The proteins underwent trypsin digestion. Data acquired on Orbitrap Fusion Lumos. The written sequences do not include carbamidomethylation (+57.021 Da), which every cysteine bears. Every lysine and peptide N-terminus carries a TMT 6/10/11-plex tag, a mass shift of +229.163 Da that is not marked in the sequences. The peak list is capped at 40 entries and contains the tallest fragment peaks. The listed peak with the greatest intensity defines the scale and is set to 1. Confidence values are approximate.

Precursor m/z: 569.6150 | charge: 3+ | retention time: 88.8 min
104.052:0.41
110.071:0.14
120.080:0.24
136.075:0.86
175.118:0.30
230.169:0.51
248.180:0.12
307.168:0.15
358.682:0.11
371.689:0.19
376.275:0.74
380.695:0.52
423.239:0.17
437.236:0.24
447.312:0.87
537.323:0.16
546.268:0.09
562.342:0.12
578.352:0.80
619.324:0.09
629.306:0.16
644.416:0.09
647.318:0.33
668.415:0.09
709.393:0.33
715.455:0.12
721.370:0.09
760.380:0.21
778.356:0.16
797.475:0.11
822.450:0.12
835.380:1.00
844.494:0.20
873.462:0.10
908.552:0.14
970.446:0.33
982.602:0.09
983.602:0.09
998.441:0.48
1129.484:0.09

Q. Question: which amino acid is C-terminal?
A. Lysine [K].

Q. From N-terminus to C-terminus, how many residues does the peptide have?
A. Its length is 11 residues.

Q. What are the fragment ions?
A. 104.052 (immonium M) | 136.075 (immonium Y) | 230.169 (whole tag) | 376.275 (y1) | 447.312 (y2) | 546.268 (b3) | 578.352 (y3) | 619.324 (a4) | 629.306 (b4-H2O) | 647.318 (b4) | 709.393 (y4) | 778.356 (b5) | 835.380 (b6) | 970.446 (a7) | 998.441 (b7) | 1129.484 (b8)

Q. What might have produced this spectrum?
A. DNSTMGYMMAK - almost certain